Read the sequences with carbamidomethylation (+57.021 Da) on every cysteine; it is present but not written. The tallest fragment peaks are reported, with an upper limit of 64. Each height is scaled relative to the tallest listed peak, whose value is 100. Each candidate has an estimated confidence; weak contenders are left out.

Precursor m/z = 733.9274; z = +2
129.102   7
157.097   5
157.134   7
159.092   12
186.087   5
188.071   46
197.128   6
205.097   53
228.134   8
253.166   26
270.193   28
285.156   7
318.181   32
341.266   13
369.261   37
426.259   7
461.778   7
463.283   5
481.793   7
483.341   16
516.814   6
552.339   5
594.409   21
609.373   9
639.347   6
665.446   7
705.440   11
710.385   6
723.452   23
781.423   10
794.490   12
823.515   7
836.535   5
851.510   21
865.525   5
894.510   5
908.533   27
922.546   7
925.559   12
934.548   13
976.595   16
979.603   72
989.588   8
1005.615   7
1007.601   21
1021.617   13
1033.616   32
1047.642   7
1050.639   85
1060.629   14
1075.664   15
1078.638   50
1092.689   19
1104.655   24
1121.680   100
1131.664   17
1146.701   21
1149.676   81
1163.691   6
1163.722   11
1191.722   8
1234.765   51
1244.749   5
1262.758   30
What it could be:
1. IRVPKEQGVAALW, 0.99
Calculated monoisotopic mass: 1465.8405 Da | Bonds covered: 10 of 12 | Measured neutral mass: 1465.840 Da | Order taken from the database: I1-R2, P4-K5
Marked peaks: 1121.68 [a11], 1050.64 [a10], 1149.68 [b11], 979.60 [a9], 205.10 [y1], 1234.77 [a12], 1078.64 [b10], 369.26 [b3], 318.18 [y2], 1262.76 [b12], 270.19 [b2], 908.53 [b8], 253.17 [b2-NH3], 723.45 [b6], 1007.60 [b9], 851.51 [b7], 594.41 [b5], 1131.66 [b11-H2O], 1060.63 [b10-H2O], 341.27 [a3], 159.09 [imm W], 705.44 [b6-H2O], 989.59 [b9-H2O], 228.13 [internal-GVA], 285.16 [internal-QGV], 129.10 [internal-GV-CO], 426.26 [b7++], 823.52 [a7], 639.35 [internal-PKEQGV], 197.13 [internal-VP], 1244.75 [b12-H2O], 186.09 [internal-QG], 157.10 [internal-GV]

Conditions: The biological source of the sample is Caenorhabditis elegans. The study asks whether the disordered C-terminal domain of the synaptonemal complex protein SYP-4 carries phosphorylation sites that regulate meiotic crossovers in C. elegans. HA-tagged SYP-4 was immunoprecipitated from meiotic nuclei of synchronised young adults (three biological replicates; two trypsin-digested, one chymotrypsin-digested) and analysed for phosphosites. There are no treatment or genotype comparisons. Sample details: strain: syp-4::ha(ie29); gfp::cosa-1(meIs8); genotype: HA-tagged SYP-4, GFP-tagged COSA-1; material: meiotic nuclei from germline; time: young adult (48 hours after L1); medium: peptone-enriched nematode growth medium with E. coli OP50; treatment: bait: anti-HA antibody (SYP-4::HA); extract: anti-HA immunoprecipitation, in-gel digestion. Digestion of the proteins employed chymotrypsin.